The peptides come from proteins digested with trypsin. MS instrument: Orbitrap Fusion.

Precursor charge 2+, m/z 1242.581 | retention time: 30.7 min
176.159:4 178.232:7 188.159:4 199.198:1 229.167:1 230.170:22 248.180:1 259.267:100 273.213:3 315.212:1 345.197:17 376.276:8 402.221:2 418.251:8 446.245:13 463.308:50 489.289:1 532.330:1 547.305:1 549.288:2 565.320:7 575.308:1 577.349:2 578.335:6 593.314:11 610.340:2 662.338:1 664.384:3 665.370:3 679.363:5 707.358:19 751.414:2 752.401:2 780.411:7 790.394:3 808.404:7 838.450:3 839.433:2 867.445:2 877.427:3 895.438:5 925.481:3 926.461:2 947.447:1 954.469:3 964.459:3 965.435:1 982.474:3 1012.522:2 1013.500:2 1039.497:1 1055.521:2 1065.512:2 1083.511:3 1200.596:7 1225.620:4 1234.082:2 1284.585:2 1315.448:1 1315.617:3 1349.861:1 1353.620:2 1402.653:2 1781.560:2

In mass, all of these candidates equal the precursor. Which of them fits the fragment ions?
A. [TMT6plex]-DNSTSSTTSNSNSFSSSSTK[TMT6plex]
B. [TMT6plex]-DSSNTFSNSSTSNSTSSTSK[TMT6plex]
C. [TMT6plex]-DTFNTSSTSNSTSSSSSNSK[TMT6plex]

Candidate C. A count of matched b and y ions gives 2 for A, 3 for B and 17 for C.

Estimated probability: 90%
Ion assignments: whole tag 230.17 | b1 345.20 | y1 376.28 | a2 418.25 | b2 446.25 | y2 463.31 | a3 565.32 | b3-H2O 575.31 | y3 577.35 | b3 593.31 | y4 664.38 | a4 679.36 | b4 707.36 | y5 751.41 | a5 780.41 | b5-H2O 790.39 | b5 808.40 | y6 838.45 | a6 867.45 | b6-H2O 877.43 | b6 895.44 | y7 925.48 | a7 954.47 | b7-H2O 964.46 | b7-NH3 965.44 | b7 982.47 | a8 1055.52 | b8-H2O 1065.51 | b8 1083.51 | y10 1200.60 | prec-NH3²⁺ 1234.08 | b10 1284.59 | b11-H2O 1353.62